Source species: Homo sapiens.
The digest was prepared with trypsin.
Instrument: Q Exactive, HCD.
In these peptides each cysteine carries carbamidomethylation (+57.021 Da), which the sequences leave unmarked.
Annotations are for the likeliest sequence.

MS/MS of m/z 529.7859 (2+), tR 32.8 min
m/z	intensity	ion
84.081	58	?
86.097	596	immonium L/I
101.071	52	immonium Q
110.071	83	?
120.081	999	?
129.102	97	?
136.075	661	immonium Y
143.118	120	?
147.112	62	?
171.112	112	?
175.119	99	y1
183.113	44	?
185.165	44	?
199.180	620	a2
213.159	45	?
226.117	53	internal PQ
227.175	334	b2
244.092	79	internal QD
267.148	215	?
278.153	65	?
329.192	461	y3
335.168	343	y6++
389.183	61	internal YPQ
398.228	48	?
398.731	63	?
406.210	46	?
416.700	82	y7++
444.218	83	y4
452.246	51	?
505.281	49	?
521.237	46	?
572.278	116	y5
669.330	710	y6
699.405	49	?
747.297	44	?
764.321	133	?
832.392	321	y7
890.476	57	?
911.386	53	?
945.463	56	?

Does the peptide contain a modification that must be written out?
No, none.

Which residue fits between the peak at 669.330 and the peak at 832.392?
The separation is 163.062, consistent with tyrosine (Y) at residue mass 163.063.

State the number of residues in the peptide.
A total of 9 residues.

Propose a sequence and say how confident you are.
LLYPQDGPR
Certainty: 0.99

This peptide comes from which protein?
Prosaposin (PSAP, P07602), residues 178 to 186.

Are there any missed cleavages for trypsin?
Zero missed sites.

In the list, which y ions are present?
y1, y3, y4, y5, y6 and y7.

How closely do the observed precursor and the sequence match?
Referenced to the computed m/z of 529.7851, the error is +1.5 ppm.